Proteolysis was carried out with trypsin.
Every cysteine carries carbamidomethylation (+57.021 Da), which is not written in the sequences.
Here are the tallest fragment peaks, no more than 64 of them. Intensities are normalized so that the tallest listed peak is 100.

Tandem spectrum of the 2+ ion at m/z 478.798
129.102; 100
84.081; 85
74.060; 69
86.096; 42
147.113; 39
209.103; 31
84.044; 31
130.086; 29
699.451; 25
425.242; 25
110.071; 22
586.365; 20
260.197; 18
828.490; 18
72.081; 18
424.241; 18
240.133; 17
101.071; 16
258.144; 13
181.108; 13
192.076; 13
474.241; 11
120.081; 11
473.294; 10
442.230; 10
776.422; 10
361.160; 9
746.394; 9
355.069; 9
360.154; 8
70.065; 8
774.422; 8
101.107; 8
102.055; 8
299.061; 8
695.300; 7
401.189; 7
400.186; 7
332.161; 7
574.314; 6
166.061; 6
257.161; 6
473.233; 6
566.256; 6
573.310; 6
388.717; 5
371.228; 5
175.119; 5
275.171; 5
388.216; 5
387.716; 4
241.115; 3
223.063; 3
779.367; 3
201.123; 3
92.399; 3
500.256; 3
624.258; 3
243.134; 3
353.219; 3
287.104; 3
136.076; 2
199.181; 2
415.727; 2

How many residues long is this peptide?
8 amino acid residues.

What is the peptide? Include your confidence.
KEIILQGR
How sure: highly likely
Close rivals: none

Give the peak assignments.
mz,ion
84.08,imm(K-NH3)
86.10,imm(L/I)
84.04,imm(E-H2O)
699.45,y6
586.37,y5
828.49,y7
240.13,b2-H2O
101.07,imm(Q)
258.14,b2
101.11,a1
102.06,imm(E)
371.23,b3
175.12,y1
241.12,b2-NH3
353.22,b3-H2O